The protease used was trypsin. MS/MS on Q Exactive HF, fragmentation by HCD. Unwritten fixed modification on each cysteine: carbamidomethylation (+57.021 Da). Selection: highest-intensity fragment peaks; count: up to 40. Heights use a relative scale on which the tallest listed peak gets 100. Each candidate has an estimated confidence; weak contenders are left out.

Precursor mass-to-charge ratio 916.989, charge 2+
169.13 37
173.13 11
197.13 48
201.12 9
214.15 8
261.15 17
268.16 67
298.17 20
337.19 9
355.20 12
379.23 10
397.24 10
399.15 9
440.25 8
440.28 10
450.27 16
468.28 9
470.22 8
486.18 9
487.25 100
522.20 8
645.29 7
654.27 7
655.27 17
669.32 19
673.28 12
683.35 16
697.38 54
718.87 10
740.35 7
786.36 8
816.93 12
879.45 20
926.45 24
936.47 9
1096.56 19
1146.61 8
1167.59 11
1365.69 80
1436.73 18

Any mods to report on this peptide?
None to report.

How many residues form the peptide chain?
Length: 19 residues.

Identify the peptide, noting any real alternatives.
1. SLPVAPTAGIGGDPIPENK - 0.99

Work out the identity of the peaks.
y4 (487.25); y14 (1365.69); internal PVA (268.16); y6 (697.38); internal PV (197.13); internal PV-CO (169.13); y9 (926.45); b3 (298.17); y11 (1096.56); y15 (1436.73); y2 (261.15); y14++ (683.35); b5-H2O (450.27); y17++ (816.93); y12 (1167.59); a2 (173.13); b4-H2O (379.23); a5 (440.28); b4 (397.24); y15++ (718.87); b5 (468.28); b2 (201.12); y4-NH3 (470.22); internal PTAGI (440.25)

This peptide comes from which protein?
EF-hand domain-containing protein 1-like (LOC116292135, A0A6P8HRE0, Actinia tenebrosa), residues 32 to 50.

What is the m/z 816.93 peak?
It is y17++ at m/z 816.93: the last 17 residues (PVAPTAGIGGDPIPENK), charge 2+.